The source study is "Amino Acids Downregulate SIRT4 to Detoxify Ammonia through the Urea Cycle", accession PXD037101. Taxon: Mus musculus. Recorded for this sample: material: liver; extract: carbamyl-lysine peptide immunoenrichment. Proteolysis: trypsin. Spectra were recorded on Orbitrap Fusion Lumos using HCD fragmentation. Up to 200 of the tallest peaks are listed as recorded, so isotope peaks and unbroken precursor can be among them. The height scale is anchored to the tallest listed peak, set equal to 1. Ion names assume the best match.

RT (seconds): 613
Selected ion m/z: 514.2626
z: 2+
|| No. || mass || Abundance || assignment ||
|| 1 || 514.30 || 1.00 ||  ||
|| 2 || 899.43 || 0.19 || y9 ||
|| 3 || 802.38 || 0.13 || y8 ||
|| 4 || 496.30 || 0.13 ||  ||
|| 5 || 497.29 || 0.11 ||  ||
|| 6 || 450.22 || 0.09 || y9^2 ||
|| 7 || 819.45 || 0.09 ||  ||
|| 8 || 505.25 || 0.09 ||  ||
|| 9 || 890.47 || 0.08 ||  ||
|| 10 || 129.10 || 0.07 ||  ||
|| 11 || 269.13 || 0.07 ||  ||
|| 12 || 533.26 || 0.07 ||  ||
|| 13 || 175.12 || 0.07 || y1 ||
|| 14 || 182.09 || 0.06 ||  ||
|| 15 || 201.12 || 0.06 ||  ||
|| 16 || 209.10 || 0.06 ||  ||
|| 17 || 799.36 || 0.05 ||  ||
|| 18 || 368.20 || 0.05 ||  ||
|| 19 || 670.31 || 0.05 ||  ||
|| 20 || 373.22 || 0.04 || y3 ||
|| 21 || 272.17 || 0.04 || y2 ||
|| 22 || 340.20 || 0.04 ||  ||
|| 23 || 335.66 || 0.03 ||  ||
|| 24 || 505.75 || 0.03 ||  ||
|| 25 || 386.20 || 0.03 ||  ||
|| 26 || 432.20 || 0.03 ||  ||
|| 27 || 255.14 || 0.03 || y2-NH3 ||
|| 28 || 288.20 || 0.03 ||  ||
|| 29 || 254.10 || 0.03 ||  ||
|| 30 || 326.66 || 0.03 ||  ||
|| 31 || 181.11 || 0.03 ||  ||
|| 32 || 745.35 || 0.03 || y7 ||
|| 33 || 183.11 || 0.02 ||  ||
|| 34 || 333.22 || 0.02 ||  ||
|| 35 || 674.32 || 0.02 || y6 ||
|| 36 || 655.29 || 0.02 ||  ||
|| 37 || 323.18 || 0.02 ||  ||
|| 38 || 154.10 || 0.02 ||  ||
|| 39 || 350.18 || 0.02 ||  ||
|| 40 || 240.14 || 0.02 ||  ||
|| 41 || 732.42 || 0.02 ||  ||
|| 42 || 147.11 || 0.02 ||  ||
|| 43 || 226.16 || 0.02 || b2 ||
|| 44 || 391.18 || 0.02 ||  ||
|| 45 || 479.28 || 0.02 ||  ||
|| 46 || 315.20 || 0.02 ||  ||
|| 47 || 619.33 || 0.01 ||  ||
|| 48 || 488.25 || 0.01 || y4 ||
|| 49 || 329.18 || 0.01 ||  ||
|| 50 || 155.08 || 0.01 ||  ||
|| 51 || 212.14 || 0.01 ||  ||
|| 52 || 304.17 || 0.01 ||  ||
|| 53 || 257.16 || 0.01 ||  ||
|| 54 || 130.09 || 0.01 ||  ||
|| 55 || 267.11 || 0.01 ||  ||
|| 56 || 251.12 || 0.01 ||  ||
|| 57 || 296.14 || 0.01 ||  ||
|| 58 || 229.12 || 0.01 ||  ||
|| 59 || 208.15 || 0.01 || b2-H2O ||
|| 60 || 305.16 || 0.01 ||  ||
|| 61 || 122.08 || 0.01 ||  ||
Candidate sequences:
1. KPGAGEDTPR (99%)
Modified residues: none; Formula: C42H70N14O16; Monoisotopic mass: 1026.5094 Da; Error: +1.2 ppm; Bond coverage: 8 of 9; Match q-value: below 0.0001; Protein match: Cyclin-G-associated kinase (Gak, Q99KY4); Protein's organism: Mus musculus; Observed mass: 1026.511 Da
Likely also present: EVEHTC[+57.0215]PR, 2+, precursor 514.24. Ions: b2 229.12, y3 432.20, y4 533.26, y5 670.31, y6 799.36